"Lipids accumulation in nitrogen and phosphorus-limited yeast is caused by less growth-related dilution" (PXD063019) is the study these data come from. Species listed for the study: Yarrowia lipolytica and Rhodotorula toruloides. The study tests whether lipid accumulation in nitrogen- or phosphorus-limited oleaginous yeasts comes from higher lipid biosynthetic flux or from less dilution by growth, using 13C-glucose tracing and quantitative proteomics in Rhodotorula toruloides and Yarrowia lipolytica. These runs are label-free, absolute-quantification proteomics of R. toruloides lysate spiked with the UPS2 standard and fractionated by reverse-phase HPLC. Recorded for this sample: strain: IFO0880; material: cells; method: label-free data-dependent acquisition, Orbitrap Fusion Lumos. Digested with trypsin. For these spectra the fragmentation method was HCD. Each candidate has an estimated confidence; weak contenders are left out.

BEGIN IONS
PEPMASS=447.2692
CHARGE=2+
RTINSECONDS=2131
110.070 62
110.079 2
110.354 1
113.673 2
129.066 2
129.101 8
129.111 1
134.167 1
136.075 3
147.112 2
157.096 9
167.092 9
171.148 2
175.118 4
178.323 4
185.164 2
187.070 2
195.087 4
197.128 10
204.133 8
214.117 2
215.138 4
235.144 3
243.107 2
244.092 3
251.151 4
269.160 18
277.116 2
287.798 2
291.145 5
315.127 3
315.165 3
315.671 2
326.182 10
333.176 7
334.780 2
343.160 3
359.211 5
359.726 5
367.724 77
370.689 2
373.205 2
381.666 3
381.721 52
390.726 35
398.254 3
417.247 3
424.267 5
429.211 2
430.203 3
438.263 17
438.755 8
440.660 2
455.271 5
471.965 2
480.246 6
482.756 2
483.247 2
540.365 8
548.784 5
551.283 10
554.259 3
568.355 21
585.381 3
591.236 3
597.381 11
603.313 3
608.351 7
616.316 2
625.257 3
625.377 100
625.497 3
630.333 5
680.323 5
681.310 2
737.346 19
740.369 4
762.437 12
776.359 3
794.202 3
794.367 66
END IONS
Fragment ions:
110.070 imm. H
167.092 internal-GH-CO
195.087 internal-GH
251.151 y(2)-H2O
269.160 y(2)
326.182 y(3)
373.205 b(7)-NH3 2+
381.721 b(7) 2+
398.254 b(3)
438.263 p-H2O 2+
438.755 p-NH3 2+
455.271 b(4)
540.365 a(5)
568.355 b(5)
597.381 a(6)
608.351 b(6)-NH3
625.377 b(6)
762.437 b(7)
Peptide: RLQGLGHL (0.95)
Elemental formula: C39H68N14O10; Mass error: -0.5 ppm; Intensity explained: 47%; Bonds covered: 5 of 7; Termini: one end was not made by the enzyme; Residues the ladder does not order: R1-Q3